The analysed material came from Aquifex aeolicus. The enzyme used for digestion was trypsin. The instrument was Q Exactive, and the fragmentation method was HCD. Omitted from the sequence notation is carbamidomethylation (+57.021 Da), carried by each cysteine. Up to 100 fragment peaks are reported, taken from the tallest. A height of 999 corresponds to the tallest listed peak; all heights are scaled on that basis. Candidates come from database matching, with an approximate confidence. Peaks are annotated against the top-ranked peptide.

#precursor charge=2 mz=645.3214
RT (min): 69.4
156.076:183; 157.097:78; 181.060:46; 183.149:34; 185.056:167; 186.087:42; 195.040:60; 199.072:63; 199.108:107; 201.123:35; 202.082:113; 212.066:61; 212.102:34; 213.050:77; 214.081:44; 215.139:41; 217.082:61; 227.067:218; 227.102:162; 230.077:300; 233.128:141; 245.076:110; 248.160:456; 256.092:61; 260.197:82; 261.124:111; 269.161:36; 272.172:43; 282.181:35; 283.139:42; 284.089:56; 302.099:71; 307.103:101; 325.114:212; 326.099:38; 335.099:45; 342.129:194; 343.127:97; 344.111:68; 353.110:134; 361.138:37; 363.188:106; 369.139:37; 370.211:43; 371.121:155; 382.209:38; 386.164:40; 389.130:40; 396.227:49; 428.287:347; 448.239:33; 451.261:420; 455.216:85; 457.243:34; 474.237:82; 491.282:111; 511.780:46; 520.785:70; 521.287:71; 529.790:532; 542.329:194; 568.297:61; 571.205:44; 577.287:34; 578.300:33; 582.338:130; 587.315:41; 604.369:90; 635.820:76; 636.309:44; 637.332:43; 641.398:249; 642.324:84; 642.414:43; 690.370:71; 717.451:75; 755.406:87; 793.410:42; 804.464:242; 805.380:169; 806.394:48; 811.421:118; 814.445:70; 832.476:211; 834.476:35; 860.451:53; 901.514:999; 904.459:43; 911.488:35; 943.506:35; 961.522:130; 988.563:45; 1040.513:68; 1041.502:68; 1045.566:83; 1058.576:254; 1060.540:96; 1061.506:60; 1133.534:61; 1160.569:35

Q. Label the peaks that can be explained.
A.
217.08  a2
227.07  b2-H2O
245.08  b2
260.20  y2
282.18  internal PAI
283.14  internal NPA
284.09  b3-H2O
302.10  b3
361.14  a4
371.12  b4-H2O
382.21  internal VNPA
389.13  b4
396.23  internal NPAI
428.29  y4
451.26  y8^2+
474.24  internal PYVN
542.33  y5
641.40  y6
642.32  internal PYVNPA
804.46  y7
901.51  y8
1045.57  y10

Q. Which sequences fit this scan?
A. EDGSPYVNPAIK
How sure: 99%

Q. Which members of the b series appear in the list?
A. b2, b3 and b4.